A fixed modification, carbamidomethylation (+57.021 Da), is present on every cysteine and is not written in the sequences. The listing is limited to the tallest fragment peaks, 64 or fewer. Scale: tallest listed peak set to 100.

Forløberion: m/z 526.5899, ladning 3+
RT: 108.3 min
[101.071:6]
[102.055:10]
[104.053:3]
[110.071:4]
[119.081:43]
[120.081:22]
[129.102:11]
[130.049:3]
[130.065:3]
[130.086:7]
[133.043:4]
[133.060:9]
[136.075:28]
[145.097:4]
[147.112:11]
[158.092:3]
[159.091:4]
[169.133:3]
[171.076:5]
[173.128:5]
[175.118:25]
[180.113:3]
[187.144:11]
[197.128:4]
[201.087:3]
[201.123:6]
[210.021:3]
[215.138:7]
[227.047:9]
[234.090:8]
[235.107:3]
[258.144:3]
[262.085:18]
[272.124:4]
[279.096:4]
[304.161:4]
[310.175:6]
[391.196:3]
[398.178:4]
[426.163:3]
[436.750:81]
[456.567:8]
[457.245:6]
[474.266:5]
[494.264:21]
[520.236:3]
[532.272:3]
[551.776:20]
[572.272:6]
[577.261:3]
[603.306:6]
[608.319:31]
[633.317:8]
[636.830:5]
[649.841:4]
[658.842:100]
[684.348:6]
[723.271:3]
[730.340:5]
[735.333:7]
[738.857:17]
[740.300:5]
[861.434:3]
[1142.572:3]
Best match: TCTLDDLREGIER [near certain]
Modifications: only the fixed ones
Chemical formula: C63H108N20O25S
Error: -2.3 ppm
Bond coverage: 10 of 12
From protein: Intermembrane lipid transfer protein VPS13C (VPS13C, Q709C8)
Protein positions: 1997-2009
Organism: Homo sapiens
Peak annotations: 658.842 (y(11)^2); 436.750 (y(7)^2); 608.319 (y(10)^2); 175.118 (y(1)); 494.264 (y(8)^2); 551.776 (y(9)^2); 262.085 (b(2)); 738.857 (y(12)^2); 187.144 (int(TL-CO)); 102.055 (imm(E)); 234.090 (a(2)); 215.138 (int(TL)); 603.306 (y(5)); 730.340 (y(12)-NH3^2); 474.266 (y(4)); 649.841 (y(11)-H2O^2); 304.161 (y(2)); 133.043 (imm(C(cam))); 197.128 (int(TL-H2O)); 158.092 (y(1)-NH3)

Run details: The biological material was derived from Homo sapiens. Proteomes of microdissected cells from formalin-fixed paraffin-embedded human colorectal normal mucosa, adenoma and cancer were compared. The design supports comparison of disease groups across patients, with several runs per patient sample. Conditions of this sample: material: colorectal tissue, microdissected cells (FFPE); clinical group: adenoma. The proteins were cleaved with trypsin. Ions fragmented via HCD.